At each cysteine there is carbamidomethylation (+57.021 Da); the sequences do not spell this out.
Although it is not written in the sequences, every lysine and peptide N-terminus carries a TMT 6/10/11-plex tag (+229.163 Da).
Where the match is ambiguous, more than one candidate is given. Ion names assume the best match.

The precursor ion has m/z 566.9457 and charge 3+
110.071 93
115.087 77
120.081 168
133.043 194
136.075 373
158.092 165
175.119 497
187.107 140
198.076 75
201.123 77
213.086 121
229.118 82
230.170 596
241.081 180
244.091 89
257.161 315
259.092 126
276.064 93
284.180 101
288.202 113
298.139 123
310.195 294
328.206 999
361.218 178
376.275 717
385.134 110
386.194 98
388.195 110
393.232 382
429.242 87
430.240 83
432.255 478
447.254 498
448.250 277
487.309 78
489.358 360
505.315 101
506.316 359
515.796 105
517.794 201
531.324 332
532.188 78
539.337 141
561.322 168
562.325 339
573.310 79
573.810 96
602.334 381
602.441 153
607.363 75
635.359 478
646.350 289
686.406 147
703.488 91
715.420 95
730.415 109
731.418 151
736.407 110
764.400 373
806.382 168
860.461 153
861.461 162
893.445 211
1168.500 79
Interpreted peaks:
| m/z | ion |
|---|---|
| 175.119 | y1 +R |
| 361.218 | y3 +SV |
| 432.255 | y4 +A |
| 531.324 | y5 +V |
| 646.350 | y6 +D |
| 806.382 | y7 +C |
| 393.232 | b1 +Y |
| 506.316 | b2 +L |
| 635.359 | b3 +E |
| 764.400 | b4 +E |
| 893.445 | b5 +E |
| 1168.500 | b7 +CD |
| 158.092 | y1-NH3 |
| 257.161 | y2-NH3 |
| 607.363 | a3 |
| 736.407 | a4 |
| 133.043 | imm. C(cam) |
| 136.075 | imm. Y |
| 230.170 | tag ion |
Call: YLEEECDVASVR
Estimated probability: 99%
PTMs: only the fixed ones | Calculated mass: 1697.8133 Da | Precursor error: +1.1 ppm | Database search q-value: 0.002 | Order not fixed by the main ion series: S10-V11

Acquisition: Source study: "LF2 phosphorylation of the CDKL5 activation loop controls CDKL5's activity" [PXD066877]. The sample under study is from Chlamydomonas reinhardtii. Recorded for this sample: method: TMT 6-plex, Q Exactive Plus. Digestion of the proteins employed trypsin. For these spectra the fragmentation method was HCD.